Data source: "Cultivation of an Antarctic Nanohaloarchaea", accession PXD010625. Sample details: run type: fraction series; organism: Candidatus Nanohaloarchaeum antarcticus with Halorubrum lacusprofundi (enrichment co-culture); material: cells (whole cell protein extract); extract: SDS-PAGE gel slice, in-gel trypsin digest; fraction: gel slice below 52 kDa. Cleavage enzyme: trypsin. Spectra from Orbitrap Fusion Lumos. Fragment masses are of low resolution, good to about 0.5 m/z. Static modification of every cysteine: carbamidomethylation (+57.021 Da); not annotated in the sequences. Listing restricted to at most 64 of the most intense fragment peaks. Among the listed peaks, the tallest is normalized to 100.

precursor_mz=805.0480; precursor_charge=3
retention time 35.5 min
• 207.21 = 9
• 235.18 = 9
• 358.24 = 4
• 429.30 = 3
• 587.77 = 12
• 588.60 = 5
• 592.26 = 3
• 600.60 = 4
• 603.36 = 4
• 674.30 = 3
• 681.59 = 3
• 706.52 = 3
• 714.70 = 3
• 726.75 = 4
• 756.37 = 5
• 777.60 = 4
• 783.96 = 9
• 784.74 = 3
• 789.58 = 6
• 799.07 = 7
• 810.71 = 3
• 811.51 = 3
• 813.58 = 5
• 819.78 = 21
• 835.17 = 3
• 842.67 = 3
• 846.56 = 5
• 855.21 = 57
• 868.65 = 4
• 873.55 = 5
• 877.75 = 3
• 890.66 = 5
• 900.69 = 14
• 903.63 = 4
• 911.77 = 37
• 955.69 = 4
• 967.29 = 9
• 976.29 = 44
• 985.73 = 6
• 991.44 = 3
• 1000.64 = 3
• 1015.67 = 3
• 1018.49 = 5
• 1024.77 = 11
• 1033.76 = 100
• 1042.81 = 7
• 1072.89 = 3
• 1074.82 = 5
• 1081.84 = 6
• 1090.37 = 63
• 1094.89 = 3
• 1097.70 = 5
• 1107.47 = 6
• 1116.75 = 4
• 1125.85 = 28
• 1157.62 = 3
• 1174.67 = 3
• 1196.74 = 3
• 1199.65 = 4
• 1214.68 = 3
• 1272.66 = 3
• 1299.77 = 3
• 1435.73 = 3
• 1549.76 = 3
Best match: YAIDEIAANYDRQTWWQNR (prob. 99%)
Mods: none
Monoisotopic mass: 2412.1247 Da
Mass error: -1.1 ppm
Intensity explained: 70%
Precursor neutral mass: 2412.122 Da
Ions assigned: 603.36 y(4) | 789.58 y(5) | 1018.49 y(7) | 1174.67 y(8) | 587.77 y(8)++ | 726.75 y(10)++ | 783.96 y(11)++ | 819.78 y(12)++ | 855.21 y(13)++ | 911.77 y(14)++ | 976.29 y(15)++ | 1033.76 y(16)++ | 1090.37 y(17)++ | 1125.85 y(18)++ | 235.18 b(2) | 592.26 b(5) | 1157.62 y(8)-NH3 | 1024.77 y(16)-H2O++ | 207.21 a(2) | 967.29 y(15)-H2O++ or y(15)-NH3++